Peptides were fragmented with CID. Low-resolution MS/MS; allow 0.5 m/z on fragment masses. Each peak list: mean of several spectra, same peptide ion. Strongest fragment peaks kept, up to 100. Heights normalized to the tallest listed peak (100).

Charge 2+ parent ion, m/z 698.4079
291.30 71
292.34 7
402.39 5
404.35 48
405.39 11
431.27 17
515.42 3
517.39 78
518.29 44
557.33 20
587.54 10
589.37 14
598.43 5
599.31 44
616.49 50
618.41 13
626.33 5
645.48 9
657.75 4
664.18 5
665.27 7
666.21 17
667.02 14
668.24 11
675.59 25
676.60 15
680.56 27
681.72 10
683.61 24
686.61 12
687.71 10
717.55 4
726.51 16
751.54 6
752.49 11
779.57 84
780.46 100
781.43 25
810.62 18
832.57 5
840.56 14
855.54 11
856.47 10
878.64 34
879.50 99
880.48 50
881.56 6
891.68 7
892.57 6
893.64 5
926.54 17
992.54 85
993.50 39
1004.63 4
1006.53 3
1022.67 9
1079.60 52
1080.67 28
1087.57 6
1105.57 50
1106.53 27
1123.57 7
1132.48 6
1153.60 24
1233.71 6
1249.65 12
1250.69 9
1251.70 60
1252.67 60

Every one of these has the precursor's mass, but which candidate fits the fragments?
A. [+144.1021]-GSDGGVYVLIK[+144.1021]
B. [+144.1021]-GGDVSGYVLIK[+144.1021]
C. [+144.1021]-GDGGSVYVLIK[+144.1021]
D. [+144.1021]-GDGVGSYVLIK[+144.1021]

[+144.1021]-GDGGSVYVLIK[+144.1021], labeled C. How many b and y ions does each candidate match? 11 for A, 10 for B, 14 for C and 11 for D.

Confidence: 99%
Annotation:
- y(1), 291.30
- y(2), 404.35
- y(2) 13C, 405.39
- b(4), 431.27
- y(3), 517.39
- b(6)-H2O, 599.31
- y(4), 616.49
- y(5), 779.57
- b(7), 780.46
- b(7) 13C, 781.43
- y(6), 878.64
- b(8), 879.50
- b(8) 13C, 880.48
- b(9), 992.54
- b(9) 13C, 993.50
- y(8)-H2O, 1004.63
- y(8), 1022.67
- y(9), 1079.60
- y(9) 13C, 1080.67
- b(10)-H2O, 1087.57
- b(10), 1105.57
- b(10) 13C, 1106.53